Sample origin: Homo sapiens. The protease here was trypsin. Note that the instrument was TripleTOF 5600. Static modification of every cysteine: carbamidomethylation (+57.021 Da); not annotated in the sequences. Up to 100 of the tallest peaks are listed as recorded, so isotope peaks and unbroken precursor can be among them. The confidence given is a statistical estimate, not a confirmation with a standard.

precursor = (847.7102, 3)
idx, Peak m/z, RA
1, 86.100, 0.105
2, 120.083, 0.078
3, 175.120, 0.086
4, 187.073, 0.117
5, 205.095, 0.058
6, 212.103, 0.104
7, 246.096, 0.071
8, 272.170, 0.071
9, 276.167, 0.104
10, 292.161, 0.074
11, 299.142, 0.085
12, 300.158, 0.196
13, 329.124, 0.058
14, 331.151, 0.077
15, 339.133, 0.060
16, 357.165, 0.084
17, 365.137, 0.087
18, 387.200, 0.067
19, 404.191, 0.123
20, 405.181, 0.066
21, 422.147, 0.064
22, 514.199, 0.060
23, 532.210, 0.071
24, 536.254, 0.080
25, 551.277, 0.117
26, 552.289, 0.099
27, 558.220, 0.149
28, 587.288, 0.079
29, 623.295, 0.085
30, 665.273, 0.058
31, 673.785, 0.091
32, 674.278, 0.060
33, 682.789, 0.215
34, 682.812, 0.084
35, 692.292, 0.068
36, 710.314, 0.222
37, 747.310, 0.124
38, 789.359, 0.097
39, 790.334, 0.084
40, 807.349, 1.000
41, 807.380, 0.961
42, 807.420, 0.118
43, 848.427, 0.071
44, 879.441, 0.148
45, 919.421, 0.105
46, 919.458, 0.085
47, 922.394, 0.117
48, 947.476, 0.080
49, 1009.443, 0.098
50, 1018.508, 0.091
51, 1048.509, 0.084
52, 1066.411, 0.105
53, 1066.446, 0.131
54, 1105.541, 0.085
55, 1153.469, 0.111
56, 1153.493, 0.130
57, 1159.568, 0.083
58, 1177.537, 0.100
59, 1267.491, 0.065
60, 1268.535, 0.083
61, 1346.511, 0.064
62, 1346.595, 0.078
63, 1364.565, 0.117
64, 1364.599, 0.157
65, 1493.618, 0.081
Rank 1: GELLGCFGLTEPNSGSDPSSMETR
Conf.: secure
Mods: only the fixed ones
Elemental formula: C104H165N29O41S2
Precursor mass error: -2.8 ppm
Matched intensity: 51%
Protein: Glutaryl-CoA dehydrogenase, mitochondrial (GCDH, Q92947)
Neutral mass: 2540.109 Da
Order not fixed by the main ion series: G1-E2, L4-L9, P12-N13, M21-E22
Ions assigned: 175.12 is y1; 276.17 is y2; 536.25 is y4; 710.31 is y6; 807.38 is y7; 404.19 is y7(2+); 922.39 is y8; 1009.44 is y9; 1066.45 is y10; 1153.47 is y11; 1364.57 is y13; 682.79 is y13(2+); 1493.62 is y14; 747.31 is y14(2+); 187.07 is b2; 300.16 is b3; 947.48 is b9; 1048.51 is b10; 1177.54 is b11; 387.20 is y3-H2O; 692.29 is y6-H2O; 789.36 is y7-H2O; 790.33 is y7-NH3; 673.79 is y13-H2O(2+); 674.28 is y13-NH3(2+); 1159.57 is b11-H2O; 205.10 is int. FG; 212.10 is int. PN; 422.15 is int. GCFG; 532.21 is int. PSSME; 120.08 is immonium F